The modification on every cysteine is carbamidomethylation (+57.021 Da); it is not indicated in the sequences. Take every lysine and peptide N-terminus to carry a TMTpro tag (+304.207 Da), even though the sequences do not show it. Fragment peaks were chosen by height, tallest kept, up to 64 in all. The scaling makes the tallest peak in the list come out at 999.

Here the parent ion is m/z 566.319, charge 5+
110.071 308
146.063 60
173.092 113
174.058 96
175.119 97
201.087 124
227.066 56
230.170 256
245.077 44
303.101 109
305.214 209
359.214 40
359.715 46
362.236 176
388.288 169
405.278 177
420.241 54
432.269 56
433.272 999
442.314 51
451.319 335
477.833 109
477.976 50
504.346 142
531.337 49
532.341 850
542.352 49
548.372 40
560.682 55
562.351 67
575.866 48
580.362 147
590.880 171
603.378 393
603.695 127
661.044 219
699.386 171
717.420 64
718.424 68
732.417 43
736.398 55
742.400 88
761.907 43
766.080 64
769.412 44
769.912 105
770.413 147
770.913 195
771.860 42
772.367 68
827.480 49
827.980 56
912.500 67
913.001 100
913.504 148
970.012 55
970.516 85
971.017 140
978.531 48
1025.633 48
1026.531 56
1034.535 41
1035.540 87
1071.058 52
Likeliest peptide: GAVAEDGDELRTEPEAKK
Conf.: very strong
Molecular formula: C103[13C]21H206N26[15N]6O41 | Theoretical neutral mass: 2826.5545 Da | Share of listed intensity explained: 57% | Backbone bonds with an ion: 13 of 17 | Precursor neutral mass: 2826.559 Da | Residues the ladder does not order: G7-D8, L10-E13
Assigned peaks: b2 = 433.272 | b3 = 532.341 | b4 = 603.378 | y1 = 451.319 | y12 3+ = 661.044 | cleaved tag = 305.214 | a2 = 405.278 | b1 = 362.236 | y5 2+ = 590.880 | y13 3+ = 699.386 | a3 = 504.346 | y10 3+ = 603.695 | internal AE = 201.087 | internal AE-CO = 173.092 | y3 2+ = 477.833 | y14 3+ = 742.400 | y15 3+ = 766.080 | internal ED-H2O = 227.066 | y9 3+ = 560.682 | y2 2+ = 442.314 | y4 2+ = 542.352 | internal ED = 245.077 | b5 = 732.417

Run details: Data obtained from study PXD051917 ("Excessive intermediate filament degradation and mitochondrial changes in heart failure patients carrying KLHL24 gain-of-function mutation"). Origin (species): Homo sapiens. Peptides were produced with trypsin as the protease. The instrument in this experiment was Orbitrap Exploris 480; ions were fragmented by HCD.